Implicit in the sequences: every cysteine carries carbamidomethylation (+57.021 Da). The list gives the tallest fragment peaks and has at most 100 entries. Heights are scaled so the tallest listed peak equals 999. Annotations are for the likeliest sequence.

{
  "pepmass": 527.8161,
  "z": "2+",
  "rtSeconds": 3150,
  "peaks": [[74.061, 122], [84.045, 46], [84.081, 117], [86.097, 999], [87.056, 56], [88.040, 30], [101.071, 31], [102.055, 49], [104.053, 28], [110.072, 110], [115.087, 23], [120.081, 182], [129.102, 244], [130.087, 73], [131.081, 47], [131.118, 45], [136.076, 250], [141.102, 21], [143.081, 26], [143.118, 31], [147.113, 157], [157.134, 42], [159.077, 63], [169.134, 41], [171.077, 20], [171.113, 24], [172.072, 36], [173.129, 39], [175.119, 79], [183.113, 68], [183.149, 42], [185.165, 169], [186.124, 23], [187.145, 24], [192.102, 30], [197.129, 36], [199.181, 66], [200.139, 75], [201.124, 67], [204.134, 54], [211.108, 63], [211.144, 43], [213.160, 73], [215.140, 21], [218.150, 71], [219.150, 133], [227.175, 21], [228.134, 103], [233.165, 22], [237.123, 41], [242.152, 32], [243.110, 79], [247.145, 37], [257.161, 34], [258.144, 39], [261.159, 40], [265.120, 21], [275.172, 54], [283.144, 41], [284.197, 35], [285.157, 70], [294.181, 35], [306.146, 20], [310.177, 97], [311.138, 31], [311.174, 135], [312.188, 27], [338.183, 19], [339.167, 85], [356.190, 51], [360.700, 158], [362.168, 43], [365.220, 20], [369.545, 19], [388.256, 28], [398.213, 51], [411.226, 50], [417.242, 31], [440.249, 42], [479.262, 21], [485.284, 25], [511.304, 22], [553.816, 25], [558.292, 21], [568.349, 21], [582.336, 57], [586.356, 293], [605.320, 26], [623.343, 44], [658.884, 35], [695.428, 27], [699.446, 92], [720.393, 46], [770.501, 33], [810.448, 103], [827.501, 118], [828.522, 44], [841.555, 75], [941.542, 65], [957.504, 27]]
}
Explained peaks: {"74.061": "Imm-T", "84.045": "Imm-Q-NH3", "84.081": "Imm-K-NH3", "86.097": "Imm-L/I", "87.056": "Imm-N", "101.071": "Imm-Q", "129.102": "y1-H2O", "130.087": "y1-NH3", "147.113": "y1", "200.139": "a2", "211.108": "b2-NH3", "228.134": "b2", "242.152": "internal-GAL", "243.110": "internal-NGA", "257.161": "a3", "258.144": "y2-NH3", "275.172": "y2", "285.157": "b3", "338.183": "b4-H2O", "339.167": "b4-NH3", "356.190": "b4", "388.256": "y3", "440.249": "internal-PTIQ", "568.349": "y5-H2O", "586.356": "y5", "699.446": "y6", "827.501": "y8", "941.542": "y9"}
Candidate: INGALPTIQK
Match probability: 0.99
Modifications: none | Chemical formula: C47H83N13O14 | Mass error: -0.6 ppm | Bonds covered: 8 of 9 | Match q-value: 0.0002 | Measured neutral mass: 1053.618 Da | Order not fixed by the main ion series: P6-T7

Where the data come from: Protease for the digest: trypsin.